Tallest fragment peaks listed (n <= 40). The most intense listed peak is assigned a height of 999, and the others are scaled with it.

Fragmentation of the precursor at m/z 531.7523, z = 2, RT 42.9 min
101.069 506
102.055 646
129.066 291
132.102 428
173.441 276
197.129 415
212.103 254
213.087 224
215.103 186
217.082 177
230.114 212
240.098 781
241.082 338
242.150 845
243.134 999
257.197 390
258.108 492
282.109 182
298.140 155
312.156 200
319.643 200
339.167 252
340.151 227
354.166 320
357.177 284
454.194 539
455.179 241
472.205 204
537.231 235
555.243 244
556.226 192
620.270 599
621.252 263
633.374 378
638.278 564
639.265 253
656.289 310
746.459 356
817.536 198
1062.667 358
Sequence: QEVDTTEQL (0.99)
Calculated mass: 1061.4877 Da
Mass error: +2.2 ppm
Bonds covered: 4 of 8
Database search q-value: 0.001
Precursor neutral mass: 1061.490 Da
Labelled peaks: 101.069 = a1 | 102.055 = Imm-E | 132.102 = y1 | 215.103 = int. VD | 217.082 = int. DT | 230.114 = a2 | 240.098 = b2-H2O | 241.082 = b2-NH3 | 242.150 = y2-H2O | 243.134 = y2-NH3 | 258.108 = b2 | 339.167 = b3-H2O | 340.151 = b3-NH3 | 357.177 = b3 | 454.194 = b4-H2O | 455.179 = b4-NH3 | 472.205 = b4 | 555.243 = b5-H2O | 556.226 = b5-NH3 | 656.289 = b6-H2O

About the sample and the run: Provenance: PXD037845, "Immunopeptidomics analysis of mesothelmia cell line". Organism of origin: Homo sapiens. Peptides analyzed as is, no protease digest. Tandem mass spectra were obtained on Orbitrap Fusion.